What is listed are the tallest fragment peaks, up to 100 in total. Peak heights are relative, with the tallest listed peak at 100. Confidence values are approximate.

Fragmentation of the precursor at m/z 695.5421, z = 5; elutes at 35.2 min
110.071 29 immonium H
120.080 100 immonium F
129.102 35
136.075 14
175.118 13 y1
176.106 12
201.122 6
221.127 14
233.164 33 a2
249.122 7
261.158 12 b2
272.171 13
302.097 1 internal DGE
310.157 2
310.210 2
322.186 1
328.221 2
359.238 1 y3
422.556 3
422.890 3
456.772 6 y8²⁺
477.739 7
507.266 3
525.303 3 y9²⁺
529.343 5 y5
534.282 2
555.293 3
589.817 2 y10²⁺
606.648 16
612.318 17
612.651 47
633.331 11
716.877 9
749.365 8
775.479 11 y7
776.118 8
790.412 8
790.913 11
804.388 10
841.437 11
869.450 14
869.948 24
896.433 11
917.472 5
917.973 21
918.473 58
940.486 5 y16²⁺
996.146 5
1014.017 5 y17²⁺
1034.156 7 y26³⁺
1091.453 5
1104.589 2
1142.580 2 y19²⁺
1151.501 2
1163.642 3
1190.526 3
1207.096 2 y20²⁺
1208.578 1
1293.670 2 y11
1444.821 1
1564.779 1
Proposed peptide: LFLDGEEEKEWAFEESKIDEHHFVAVALR (confident)
Cleavages seen: 14 of 28; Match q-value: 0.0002; Protein's organism: Homo sapiens; Measured neutral mass: 3472.674 Da; Stretches of unproven order: L1-F2, D4-K9, W11-A12, E14-I18, F23-V24, A25-V26, A27-L28

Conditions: organism=Homo sapiens. Cleaved with trypsin. Spectra were acquired by HCD fragmentation.